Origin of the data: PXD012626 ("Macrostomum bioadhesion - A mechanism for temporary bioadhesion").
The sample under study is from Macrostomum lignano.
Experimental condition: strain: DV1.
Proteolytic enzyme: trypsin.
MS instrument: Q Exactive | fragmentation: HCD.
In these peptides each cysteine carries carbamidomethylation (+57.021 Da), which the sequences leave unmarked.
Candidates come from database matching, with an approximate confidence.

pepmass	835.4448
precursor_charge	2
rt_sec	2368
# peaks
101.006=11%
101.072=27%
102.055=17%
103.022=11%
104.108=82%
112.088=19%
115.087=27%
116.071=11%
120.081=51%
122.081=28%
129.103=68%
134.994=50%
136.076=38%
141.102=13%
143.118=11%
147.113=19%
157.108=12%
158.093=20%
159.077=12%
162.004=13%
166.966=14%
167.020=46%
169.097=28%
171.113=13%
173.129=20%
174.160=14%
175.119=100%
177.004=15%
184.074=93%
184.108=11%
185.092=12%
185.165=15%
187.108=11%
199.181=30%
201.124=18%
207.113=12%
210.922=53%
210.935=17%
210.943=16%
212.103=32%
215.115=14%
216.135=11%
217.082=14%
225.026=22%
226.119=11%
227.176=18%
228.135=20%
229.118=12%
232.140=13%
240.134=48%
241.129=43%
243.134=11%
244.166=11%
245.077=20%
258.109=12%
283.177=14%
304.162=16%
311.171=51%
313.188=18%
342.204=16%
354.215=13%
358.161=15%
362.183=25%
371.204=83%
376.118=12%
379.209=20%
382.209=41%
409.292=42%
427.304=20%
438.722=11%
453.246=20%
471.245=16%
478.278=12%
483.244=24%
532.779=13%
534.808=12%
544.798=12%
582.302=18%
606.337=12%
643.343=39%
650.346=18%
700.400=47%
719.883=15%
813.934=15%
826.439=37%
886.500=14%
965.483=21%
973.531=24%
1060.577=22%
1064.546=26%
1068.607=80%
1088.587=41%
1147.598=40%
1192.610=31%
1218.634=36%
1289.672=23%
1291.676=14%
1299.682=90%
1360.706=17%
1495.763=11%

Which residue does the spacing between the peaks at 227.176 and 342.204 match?
Here the gap is 115.028, a match for aspartate (D) with its residue mass of 115.027.

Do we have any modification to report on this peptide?
No modifications to list.

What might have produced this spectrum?
LIDEMPSKIPIEER, confident, 99%

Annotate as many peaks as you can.
175.119 (y(1)) | 1068.607 (y(9)) | 643.343 (y(5)) | 826.439 (precursor-H2O²⁺) | 199.181 (a(2)) | 158.093 (y(1)-NH3) | 112.088 (imm(R-NH3)) | 227.176 (b(2)) | 102.055 (imm(E)) | 304.162 (y(2)) | 471.245 (b(4)) | 342.204 (b(3)) | 157.108 (y(1)-H2O) | 534.808 (y(9)²⁺) | 1495.763 (b(13))

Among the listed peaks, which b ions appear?
b2, b3, b4 and b13.

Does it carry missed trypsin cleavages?
Missed cleavage count: 1; located after K8.

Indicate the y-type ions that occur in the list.
y1, y2, y5 and y9.

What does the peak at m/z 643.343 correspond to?
m/z 643.343 is y(5): the last 5 residues (PIEER), charge 1+.